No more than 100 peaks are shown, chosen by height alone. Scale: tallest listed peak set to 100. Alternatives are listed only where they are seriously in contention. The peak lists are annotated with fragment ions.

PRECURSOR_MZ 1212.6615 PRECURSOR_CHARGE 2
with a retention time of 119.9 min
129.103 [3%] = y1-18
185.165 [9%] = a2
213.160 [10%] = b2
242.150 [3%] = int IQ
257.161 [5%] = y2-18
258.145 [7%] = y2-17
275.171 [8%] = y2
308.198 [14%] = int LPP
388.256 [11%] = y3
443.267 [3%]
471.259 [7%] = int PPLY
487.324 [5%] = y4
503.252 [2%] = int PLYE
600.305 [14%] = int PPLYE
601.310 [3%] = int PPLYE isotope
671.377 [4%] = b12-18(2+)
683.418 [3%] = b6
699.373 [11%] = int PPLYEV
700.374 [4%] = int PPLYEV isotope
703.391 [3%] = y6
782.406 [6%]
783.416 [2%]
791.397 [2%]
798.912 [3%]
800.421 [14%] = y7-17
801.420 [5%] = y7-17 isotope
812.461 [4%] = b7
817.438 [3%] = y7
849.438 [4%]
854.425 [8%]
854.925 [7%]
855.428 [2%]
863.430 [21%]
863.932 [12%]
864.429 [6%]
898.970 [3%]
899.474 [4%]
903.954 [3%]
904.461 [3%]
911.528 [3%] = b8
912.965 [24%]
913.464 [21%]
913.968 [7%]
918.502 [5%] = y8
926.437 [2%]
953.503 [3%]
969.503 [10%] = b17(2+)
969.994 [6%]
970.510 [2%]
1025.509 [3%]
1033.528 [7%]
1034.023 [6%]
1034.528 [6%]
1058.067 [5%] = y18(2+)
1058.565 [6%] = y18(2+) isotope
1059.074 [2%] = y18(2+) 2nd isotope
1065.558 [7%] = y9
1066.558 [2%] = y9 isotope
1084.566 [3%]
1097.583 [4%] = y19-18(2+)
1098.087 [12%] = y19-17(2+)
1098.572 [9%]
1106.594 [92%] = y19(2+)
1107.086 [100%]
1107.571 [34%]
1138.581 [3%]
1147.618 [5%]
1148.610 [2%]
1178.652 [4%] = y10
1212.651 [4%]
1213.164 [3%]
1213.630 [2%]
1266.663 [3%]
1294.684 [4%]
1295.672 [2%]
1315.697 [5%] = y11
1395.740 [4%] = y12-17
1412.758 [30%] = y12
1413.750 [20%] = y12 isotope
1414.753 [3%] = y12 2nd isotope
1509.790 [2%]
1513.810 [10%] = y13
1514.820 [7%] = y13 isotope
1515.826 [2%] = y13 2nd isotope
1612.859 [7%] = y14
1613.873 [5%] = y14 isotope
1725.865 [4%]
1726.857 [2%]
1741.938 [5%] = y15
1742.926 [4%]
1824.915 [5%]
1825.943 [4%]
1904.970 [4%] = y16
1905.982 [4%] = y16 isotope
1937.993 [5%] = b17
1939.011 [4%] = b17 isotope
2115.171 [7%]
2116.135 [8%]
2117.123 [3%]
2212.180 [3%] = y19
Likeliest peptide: VLPPLYEVTPHLFTNSEVIQK [firm]
Explained intensity: 52% | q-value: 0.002 | Observed mass: 2423.308 Da | Termini: one end was not made by the enzyme

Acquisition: The proteins had been digested by trypsin. The measurements were made on Q Exactive HF.